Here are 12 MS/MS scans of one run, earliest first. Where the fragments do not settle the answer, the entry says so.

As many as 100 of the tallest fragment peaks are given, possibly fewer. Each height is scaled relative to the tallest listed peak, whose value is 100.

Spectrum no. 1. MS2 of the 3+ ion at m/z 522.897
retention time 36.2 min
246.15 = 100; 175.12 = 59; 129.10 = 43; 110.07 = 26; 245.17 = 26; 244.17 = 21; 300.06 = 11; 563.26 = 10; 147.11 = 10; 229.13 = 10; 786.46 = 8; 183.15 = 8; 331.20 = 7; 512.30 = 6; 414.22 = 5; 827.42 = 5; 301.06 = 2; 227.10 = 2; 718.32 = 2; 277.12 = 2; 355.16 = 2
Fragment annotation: {"147.11": "y1+", "331.20": "y3+", "827.42": "y8+", "414.22": "y8++", "129.10": "y1-H2O+"}
Likeliest peptide: SSDTC[Carbamidomethyl]TSPEQAAPSK picked at isotope +1 60%

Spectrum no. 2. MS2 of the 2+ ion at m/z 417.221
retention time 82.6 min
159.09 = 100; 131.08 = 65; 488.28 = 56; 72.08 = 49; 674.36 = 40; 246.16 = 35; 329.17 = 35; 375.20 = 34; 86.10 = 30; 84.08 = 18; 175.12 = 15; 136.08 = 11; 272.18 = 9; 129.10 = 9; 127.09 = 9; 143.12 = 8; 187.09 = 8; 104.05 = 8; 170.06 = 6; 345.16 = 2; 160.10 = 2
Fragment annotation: {"175.12": "y1+", "246.16": "y2+", "375.20": "y3+", "488.28": "y4+", "674.36": "y5+", "345.16": "b3+", "329.17": "y5-NH3++", "131.08": "a2+", "86.10": "immonium L/I"}
Likeliest peptide: SAWIEAR picked at isotope +1 90%; or SAWLEAR picked at isotope +1 5%
Chemical formula: C37H57N11O11
Calculated mass: 831.4239 Da
Cleavages seen: 5 of 6

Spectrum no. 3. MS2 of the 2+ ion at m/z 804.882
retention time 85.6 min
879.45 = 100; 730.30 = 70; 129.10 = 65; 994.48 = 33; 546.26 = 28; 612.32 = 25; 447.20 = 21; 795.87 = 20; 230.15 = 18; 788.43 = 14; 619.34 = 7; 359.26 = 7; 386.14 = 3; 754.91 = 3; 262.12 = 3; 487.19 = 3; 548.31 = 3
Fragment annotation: {"548.31": "y5+", "619.34": "y6+", "879.45": "y8+", "994.48": "y9+", "612.32": "y11++", "386.14": "b3+", "487.19": "b4+", "730.30": "b6+", "129.10": "y1-H2O+", "795.87": "p-H2O++", "230.15": "internal TK"}
Likeliest peptide: C[Pyro-carbamidomethyl]LETKDPYASGKEK 40%

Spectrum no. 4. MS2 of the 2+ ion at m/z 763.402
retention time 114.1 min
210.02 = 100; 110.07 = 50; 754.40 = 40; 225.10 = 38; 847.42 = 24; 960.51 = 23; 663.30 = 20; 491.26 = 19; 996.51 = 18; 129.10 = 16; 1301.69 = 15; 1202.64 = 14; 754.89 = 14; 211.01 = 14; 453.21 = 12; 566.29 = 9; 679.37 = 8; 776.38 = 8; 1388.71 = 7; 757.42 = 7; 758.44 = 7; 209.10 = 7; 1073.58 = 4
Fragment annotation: {"491.26": "y5+", "663.30": "y7+", "776.38": "y8+", "847.42": "y9+", "960.51": "y10+", "1073.58": "y11+", "1202.64": "y12+", "1301.69": "y13+", "1388.71": "y14+", "225.10": "b2+", "453.21": "b4+", "566.29": "b5+", "679.37": "b6+", "754.40": "p-H2O++", "754.89": "p-NH3++", "110.07": "immonium H"}
Likeliest peptide: HSVELIAIGN[Deamidated]GTASR 98%
Chemical formula: C64H108N20O23
Calculated mass: 1524.7896 Da
Cleavages seen: 9 of 14

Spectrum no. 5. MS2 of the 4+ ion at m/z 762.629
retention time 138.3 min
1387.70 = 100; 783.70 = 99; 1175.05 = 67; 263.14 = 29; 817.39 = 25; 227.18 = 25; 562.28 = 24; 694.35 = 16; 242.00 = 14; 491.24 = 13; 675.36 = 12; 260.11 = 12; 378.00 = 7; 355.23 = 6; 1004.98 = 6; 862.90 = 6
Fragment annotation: {"862.90": "y15++", "1004.98": "y18++", "1175.05": "y21++", "783.70": "y21+++", "817.39": "y22+++", "227.18": "b2+", "355.23": "b4+"}
Likeliest peptide: IIAGLETPDQGNIVFHGEDVSGHDVRDR picked at isotope +1 60%

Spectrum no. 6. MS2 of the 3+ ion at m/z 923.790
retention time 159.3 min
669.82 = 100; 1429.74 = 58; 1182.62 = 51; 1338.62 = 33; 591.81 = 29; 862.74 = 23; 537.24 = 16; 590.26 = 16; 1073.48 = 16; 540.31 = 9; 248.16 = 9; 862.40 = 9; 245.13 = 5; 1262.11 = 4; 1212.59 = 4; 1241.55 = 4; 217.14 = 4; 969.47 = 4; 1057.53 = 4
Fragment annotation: {"1073.48": "y10+", "537.24": "y10++", "1338.62": "y13+", "669.82": "y13++", "1212.59": "y23++", "1262.11": "y24++", "245.13": "b2+", "1429.74": "b13+", "217.14": "a2+"}
Likeliest peptide: IMVSAEELASRELPPAPQGNDLGC[Carbamidomethyl]GR picked at isotope +2 60%

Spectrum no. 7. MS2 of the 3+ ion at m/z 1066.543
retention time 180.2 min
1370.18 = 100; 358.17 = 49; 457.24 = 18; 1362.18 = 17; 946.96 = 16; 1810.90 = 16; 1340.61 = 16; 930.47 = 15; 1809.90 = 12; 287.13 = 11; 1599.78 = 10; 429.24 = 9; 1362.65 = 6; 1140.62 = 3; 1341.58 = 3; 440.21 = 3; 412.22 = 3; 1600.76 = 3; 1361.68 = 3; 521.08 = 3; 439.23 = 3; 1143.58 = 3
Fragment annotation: {"1599.78": "y14+", "1809.90": "y16+", "1370.18": "y25++", "287.13": "b3+", "358.17": "b4+", "457.24": "b5+", "1361.68": "y25-NH3++", "439.23": "b5-H2O+", "440.21": "b5-NH3+", "429.24": "a5+", "1362.18": "y25-NH3++ 13C", "1810.90": "y16+ 13C"}
Likeliest peptide: TANAVPATANPLHQPLPMNQNAWAEGLVNR picked at isotope +2 60%

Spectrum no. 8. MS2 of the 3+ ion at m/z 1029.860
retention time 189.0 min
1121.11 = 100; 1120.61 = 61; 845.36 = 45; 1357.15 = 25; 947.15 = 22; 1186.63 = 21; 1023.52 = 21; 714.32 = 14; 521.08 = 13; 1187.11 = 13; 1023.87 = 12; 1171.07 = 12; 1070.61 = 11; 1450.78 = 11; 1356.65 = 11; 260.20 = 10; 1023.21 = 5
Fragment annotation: {"260.20": "y2+", "1070.61": "y10+", "1120.61": "y21++", "714.32": "b7+", "845.36": "b8+", "1356.65": "b26++", "1121.11": "y21++ 13C", "1357.15": "b26++ 13C"}
Likeliest peptide: FVGGESHMPFIDTVQGPKSPVEVSADILK picked at isotope +3 30%; or FVGGESHMPFIDTVQ[Deamidated]GPKSPVEVSADILK picked at isotope +2 30%

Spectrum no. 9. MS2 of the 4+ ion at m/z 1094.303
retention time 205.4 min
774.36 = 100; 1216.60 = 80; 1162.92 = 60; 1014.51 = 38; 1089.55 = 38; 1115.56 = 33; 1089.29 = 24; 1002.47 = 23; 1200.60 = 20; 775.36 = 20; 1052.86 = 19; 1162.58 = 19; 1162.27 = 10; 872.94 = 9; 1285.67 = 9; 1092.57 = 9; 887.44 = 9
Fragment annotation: {"774.36": "y7+", "887.44": "y8+", "1002.47": "y9+", "1115.56": "y10+", "1216.60": "y11+", "1014.51": "b18++", "1092.57": "b20++", "1089.29": "p-NH3++++", "1089.55": "p-NH3++++ 13C"}
Likeliest peptide: EGFEMAVGRPEVIIREVDGVKQEPFENVTIDIPEESQGK picked at isotope +3 55%

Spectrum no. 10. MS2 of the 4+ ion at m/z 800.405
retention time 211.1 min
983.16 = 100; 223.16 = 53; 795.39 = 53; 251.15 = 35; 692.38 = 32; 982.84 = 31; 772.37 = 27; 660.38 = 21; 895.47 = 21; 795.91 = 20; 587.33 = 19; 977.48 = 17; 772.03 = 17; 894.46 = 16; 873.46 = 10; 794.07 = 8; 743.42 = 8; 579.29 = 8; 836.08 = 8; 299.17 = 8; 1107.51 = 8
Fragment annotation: {"836.08": "y21+++", "983.16": "y25+++", "251.15": "b2+", "579.29": "b5+", "692.38": "b6+", "223.16": "a2+", "795.91": "p-NH3++++"}
Likeliest peptide: HIEAQILGDSFGN[Deamidated]VVHLFERDC[Carbamidomethyl]SIQRR picked at isotope +1 20%; or HIEAQILGDSFGNVVHLFERDC[Carbamidomethyl]SIQRR picked at isotope +2 15%; or HIEAQIIGDSFGNVVHLFERDC[Carbamidomethyl]SIQRR picked at isotope +2 15%; or HIEAQILGDSFGNVVHLFERDC[Carbamidomethyl]SIQ[Deamidated]RR picked at isotope +1 10%

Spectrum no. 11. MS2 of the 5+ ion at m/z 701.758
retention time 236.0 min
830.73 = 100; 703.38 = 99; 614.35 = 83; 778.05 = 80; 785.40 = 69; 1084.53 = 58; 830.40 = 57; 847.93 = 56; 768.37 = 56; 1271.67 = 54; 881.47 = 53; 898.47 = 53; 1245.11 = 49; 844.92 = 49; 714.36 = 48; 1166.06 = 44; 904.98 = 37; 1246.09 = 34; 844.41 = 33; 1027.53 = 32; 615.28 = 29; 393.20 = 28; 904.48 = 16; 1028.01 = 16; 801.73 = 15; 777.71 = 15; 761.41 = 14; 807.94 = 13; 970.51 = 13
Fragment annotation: {"614.35": "y5+", "761.41": "y6+", "1271.67": "y10+", "847.93": "y14++", "904.48": "y15++", "615.28": "b6+", "714.36": "b7+", "785.40": "b8+", "898.47": "b9+", "1246.09": "b23++", "768.37": "b8-NH3+", "881.47": "b9-NH3+", "904.98": "y15++ 13C"}
Likeliest peptide: LMNAANVAIVSAYNDM[Oxidation]LSAHQPYLHFPEQIK picked at isotope +3 85%
Chemical formula: C157H241N41O46S2
Calculated mass: 3500.7221 Da
Cleavages seen: 10 of 30

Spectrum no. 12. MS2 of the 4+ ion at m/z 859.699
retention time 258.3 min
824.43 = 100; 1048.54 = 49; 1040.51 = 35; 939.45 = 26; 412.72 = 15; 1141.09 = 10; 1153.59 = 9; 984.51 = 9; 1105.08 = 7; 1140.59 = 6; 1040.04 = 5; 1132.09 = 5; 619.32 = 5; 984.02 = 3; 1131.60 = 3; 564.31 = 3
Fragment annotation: {"564.31": "y4+", "824.43": "y6+", "412.72": "y6++", "939.45": "y7+", "1040.51": "y8+", "1153.59": "y9+", "619.32": "b11++", "984.02": "b17++", "1048.54": "b18++", "1105.08": "b19++", "1140.59": "b20++", "1131.60": "b20-H2O++", "1132.09": "b20-NH3++", "984.51": "b17++ 13C", "1141.09": "b20++ 13C"}
Likeliest peptide: ELGIKNDPQLELAM[Oxidation]RLEEIALTDPYFIER picked at isotope +3 65%; or ELGIKDDPQLQLAM[Oxidation]RLEEIALTDPYFIER picked at isotope +3 20%

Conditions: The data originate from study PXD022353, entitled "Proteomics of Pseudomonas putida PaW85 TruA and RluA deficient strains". The sample originates from Pseudomonas putida KT2440. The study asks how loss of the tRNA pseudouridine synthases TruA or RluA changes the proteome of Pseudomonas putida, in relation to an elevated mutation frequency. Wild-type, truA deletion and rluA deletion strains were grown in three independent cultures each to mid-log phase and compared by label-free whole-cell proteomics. Conditions of this sample: strain: PaW85 (KT2440 isogenic); material: whole cells; genotype: truA deletion; medium: M9 glucose + casamino acids; time: mid-log phase. Proteolysis: trypsin. These spectra were measured on LTQ Orbitrap XL.